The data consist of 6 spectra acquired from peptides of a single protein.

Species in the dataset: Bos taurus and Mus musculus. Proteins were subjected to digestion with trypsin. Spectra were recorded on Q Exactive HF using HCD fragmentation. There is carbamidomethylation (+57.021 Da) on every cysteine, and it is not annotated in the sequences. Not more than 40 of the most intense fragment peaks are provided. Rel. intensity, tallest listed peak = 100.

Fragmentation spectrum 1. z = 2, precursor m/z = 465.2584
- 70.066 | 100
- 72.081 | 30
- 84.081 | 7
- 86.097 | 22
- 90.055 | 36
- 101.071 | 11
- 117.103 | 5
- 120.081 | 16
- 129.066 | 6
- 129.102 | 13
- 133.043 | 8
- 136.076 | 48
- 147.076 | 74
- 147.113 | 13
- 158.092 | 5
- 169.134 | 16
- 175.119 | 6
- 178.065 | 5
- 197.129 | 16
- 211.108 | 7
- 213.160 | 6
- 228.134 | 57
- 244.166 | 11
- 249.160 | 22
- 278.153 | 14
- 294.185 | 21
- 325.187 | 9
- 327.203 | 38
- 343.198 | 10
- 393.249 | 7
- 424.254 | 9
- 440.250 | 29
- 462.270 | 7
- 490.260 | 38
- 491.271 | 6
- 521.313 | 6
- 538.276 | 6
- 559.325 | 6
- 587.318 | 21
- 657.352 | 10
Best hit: VQVYPPVGA
Match probability: 0.99
Peak labels:
m/z 90.06: y1
m/z 147.08: y2
m/z 343.20: y4
m/z 440.25: y5
m/z 228.13: b2
m/z 327.20: b3
m/z 587.32: b5
m/z 129.07: y2-H2O
m/z 325.19: y4-H2O
m/z 211.11: b2-NH3
m/z 559.33: a5
m/z 169.13: internal PV-CO
m/z 197.13: internal PV
m/z 70.07: imm(P)
m/z 72.08: imm(V)
m/z 101.07: imm(Q)
m/z 136.08: imm(Y)

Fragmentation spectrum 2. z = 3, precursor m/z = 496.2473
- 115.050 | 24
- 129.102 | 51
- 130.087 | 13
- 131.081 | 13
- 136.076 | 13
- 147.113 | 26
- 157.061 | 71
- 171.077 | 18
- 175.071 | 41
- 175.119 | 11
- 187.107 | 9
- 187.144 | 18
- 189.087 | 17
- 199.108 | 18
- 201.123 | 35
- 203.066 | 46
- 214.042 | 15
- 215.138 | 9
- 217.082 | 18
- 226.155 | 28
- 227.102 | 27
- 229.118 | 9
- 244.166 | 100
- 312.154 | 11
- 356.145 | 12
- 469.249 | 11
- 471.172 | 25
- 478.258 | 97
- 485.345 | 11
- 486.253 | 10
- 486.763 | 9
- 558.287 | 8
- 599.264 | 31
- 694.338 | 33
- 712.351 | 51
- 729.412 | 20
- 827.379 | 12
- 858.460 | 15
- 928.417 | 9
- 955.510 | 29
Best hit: SDITDPEEDKIPK
Match probability: 0.99
Peak labels:
m/z 147.11: y1
m/z 244.17: y2
m/z 485.35: y4
m/z 729.41: y6
m/z 858.46: y7
m/z 955.51: y8
m/z 478.26: y8++
m/z 203.07: b2
m/z 129.10: y1-H2O
m/z 130.09: y1-NH3
m/z 226.16: y2-H2O
m/z 469.25: y8-H2O++
m/z 175.07: a2
m/z 356.15: internal PEE
m/z 471.17: internal DPEE
m/z 486.25: internal EDKI
m/z 599.26: internal PEEDK
m/z 712.35: internal PEEDKI

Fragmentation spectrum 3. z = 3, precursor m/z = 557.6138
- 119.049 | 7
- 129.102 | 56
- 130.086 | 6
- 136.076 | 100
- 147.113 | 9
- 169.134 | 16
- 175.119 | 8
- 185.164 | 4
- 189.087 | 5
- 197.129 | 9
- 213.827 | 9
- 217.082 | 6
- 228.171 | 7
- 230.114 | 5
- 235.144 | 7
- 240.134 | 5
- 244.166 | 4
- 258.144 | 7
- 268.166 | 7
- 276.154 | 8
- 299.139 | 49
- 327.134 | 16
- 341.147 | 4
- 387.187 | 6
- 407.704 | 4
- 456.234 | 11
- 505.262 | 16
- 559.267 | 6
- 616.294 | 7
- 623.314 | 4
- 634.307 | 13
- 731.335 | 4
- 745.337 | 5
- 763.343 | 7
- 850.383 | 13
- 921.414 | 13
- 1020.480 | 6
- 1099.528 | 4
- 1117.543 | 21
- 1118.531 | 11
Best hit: YYVKPVASEETQEK
Match probability: 0.99
Peak labels:
m/z 147.11: y1
m/z 276.15: y2
m/z 505.26: y4
m/z 634.31: y5
m/z 763.34: y6
m/z 850.38: y7
m/z 921.41: y8
m/z 1020.48: y9
m/z 1117.54: y10
m/z 559.27: y10++
m/z 623.31: y11++
m/z 327.13: b2
m/z 129.10: y1-H2O
m/z 130.09: y1-NH3
m/z 258.14: y2-H2O
m/z 387.19: y3-NH3
m/z 616.29: y5-H2O
m/z 745.34: y6-H2O
m/z 1099.53: y10-H2O
m/z 299.14: a2
m/z 169.13: internal PV-CO
m/z 189.09: internal SE-CO
m/z 197.13: internal PV
m/z 217.08: internal SE
m/z 228.17: internal VK
m/z 230.11: internal TQ
m/z 268.17: internal PVA
m/z 136.08: imm(Y)

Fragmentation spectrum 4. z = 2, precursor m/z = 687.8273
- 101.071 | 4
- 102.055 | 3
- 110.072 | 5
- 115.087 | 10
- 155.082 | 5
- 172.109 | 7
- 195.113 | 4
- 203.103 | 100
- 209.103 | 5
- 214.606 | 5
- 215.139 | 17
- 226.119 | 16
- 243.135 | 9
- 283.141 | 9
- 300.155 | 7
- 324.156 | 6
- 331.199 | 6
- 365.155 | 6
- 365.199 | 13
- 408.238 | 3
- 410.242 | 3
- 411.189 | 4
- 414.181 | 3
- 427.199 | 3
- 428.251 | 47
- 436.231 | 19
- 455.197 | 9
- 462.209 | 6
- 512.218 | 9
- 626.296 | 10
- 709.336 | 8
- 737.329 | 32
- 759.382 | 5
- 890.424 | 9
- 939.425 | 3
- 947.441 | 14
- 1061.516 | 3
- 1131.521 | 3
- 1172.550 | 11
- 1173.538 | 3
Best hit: VQHAPPEMGPQPS
Match probability: 0.99
Peak labels:
m/z 203.10: y2
m/z 939.43: y9
m/z 436.23: b4
m/z 759.38: b7
m/z 890.42: b8
m/z 947.44: b9
m/z 1172.55: b11
m/z 411.19: y4-NH3
m/z 626.30: b12-H2O++
m/z 408.24: a4
m/z 155.08: internal GP
m/z 195.11: internal PP
m/z 209.10: internal HA
m/z 226.12: internal PQ
m/z 283.14: internal GPQ
m/z 324.16: internal PPE
m/z 414.18: internal MGPQ
m/z 455.20: internal PPEM
m/z 512.22: internal PPEMG
m/z 101.07: imm(Q)
m/z 102.06: imm(E)
m/z 110.07: imm(H)

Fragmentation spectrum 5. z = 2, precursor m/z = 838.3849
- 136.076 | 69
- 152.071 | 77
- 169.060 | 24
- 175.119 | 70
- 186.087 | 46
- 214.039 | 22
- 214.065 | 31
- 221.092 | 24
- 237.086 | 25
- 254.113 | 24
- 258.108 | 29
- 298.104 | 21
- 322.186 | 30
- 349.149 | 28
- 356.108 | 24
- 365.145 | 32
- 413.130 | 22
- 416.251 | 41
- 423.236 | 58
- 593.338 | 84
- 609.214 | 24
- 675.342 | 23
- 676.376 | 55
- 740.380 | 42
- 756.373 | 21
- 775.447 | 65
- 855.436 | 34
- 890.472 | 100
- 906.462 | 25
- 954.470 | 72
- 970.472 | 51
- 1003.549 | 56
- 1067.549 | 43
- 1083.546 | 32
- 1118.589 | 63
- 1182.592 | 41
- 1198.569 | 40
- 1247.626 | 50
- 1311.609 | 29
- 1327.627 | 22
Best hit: YGQEDIDVM[+31.9898]GLTFR
Match probability: 0.90
Peak labels:
m/z 175.12: y1
m/z 322.19: y2
m/z 423.24: y3
m/z 593.34: y5
m/z 756.37: y6
m/z 855.44: y7
m/z 970.47: y8
m/z 1083.55: y9
m/z 1198.57: y10
m/z 1327.63: y11
m/z 221.09: b2
m/z 349.15: b3
m/z 136.08: imm(Y)

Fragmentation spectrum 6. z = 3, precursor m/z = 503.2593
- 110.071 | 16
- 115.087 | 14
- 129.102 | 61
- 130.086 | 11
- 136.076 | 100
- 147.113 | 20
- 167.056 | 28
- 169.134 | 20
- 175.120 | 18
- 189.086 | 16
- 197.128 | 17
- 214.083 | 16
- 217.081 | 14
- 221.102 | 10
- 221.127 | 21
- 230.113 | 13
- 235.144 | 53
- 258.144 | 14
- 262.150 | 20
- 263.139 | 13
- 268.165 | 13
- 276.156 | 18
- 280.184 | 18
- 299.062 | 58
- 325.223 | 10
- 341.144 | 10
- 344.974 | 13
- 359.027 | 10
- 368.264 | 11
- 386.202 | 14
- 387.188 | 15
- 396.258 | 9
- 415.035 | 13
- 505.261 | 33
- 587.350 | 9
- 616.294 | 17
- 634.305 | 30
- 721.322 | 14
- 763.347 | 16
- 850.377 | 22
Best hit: YVKPVASEETQEK
Match probability: 0.99
Peak labels:
m/z 147.11: y1
m/z 276.16: y2
m/z 505.26: y4
m/z 634.31: y5
m/z 763.35: y6
m/z 850.38: y7
m/z 263.14: b2
m/z 587.35: b5
m/z 129.10: y1-H2O
m/z 130.09: y1-NH3
m/z 258.14: y2-H2O
m/z 386.20: y3-H2O
m/z 387.19: y3-NH3
m/z 616.29: y5-H2O
m/z 235.14: a2
m/z 169.13: internal PV-CO
m/z 189.09: internal SE-CO
m/z 197.13: internal PV
m/z 217.08: internal SE
m/z 230.11: internal TQ
m/z 268.17: internal PVA
m/z 325.22: internal VKP
m/z 396.26: internal KPVA
m/z 136.08: imm(Y)

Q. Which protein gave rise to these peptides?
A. S-arrestin (Sag, P20443, Mus musculus).

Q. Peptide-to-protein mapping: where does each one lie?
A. YGQEDIDVMGLTFR (68-81), VQVYPPVGA (89-97), SDITDPEEDKIPK (155-167), VQHAPPEMGPQPS (178-190), YYVKPVASEETQEK (255-268), YVKPVASEETQEK (256-268).

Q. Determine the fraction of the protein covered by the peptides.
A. The covered part amounts to 63 of 403 residues (16%).